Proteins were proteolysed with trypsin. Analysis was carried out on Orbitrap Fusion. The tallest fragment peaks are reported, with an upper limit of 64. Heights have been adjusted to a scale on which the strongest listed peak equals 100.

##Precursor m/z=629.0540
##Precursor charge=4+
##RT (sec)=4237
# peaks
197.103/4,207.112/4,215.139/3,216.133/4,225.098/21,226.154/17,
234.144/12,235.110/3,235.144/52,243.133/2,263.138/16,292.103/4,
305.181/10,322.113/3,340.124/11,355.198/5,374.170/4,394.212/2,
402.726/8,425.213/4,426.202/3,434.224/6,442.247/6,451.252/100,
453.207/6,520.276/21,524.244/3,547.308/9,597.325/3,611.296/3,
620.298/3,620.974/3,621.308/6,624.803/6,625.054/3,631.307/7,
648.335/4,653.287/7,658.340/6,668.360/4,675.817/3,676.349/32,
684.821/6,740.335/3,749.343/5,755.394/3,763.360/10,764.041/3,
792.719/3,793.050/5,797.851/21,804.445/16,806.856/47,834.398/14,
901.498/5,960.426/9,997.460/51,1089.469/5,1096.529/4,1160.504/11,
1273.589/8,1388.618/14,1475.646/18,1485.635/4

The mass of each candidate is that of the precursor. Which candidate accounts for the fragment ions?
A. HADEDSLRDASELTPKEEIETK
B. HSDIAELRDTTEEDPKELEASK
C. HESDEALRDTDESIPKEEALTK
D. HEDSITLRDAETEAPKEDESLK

B; HSDIAELRDTTEEDPKELEASK. b and y ions matched to peaks: 1 for A, 20 for B, 2 for C and 3 for D.

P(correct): 99%
Peak labels: {"234.144": "y2", "305.181": "y3", "434.224": "y4", "547.308": "y5", "676.349": "y6", "804.445": "y7", "402.726": "y7 2+", "901.498": "y8", "451.252": "y8 2+", "620.974": "y16 3+", "792.719": "y21 3+", "225.098": "b2", "340.124": "b3", "453.207": "b4", "524.244": "b5", "653.287": "b6", "620.298": "b11 2+", "684.821": "b12 2+", "749.343": "b13 2+", "806.856": "b14 2+", "216.133": "y2-H2O", "658.340": "y6-H2O", "394.212": "y7-NH3 2+", "442.247": "y8-H2O 2+", "322.113": "b3-H2O", "611.296": "b11-H2O 2+", "675.817": "b12-H2O 2+", "740.335": "b13-H2O 2+", "797.851": "b14-H2O 2+", "197.103": "a2", "425.213": "a4", "624.803": "parent-NH3 4+", "215.139": "EL-CO internal", "226.154": "PK internal", "243.133": "EL internal", "355.198": "PKE internal", "597.325": "PKELE internal", "668.360": "PKELEA internal", "621.308": "y16 3+ isotope", "625.054": "parent-NH3 4+ isotope", "793.050": "y21 3+ isotope"}